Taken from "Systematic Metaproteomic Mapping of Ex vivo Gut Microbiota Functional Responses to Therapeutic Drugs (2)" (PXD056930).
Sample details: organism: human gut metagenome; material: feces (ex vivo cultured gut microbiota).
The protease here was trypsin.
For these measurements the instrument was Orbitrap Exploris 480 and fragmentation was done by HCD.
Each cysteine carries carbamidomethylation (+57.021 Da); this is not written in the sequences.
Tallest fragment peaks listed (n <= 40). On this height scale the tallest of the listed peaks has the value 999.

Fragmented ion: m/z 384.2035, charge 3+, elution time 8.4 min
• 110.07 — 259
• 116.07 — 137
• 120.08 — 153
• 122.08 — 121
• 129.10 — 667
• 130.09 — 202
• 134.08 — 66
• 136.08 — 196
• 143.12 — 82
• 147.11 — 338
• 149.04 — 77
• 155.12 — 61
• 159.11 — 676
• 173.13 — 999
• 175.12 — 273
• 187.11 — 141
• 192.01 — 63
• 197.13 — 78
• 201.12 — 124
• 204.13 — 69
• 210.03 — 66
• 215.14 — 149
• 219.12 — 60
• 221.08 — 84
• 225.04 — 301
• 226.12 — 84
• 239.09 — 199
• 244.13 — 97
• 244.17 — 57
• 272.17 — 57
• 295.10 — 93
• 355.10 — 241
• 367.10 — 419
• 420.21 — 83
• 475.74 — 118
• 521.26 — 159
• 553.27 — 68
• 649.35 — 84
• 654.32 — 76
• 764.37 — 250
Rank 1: SLSVDKTSGEK
Assignment confidence: 0.99
Also possible: none close
Modified residues: none | Molecular formula: C47H83N13O20 | Explained intensity: 40% | Bonds covered: 6 of 10 | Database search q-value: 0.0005 | Measured neutral mass: 1149.589 Da | Peptide ends: one end was not made by the enzyme | Order not shown by the fragments: S1-L2, S3-V4, S8-E10
Fragment assignments:
- a2, 173.13
- y1-H2O, 129.10
- y1, 147.11
- y7, 764.37
- y1-NH3, 130.09
- y5, 521.26
- b2, 201.12
- y9^2+, 475.74
- y6, 649.35
- y4, 420.21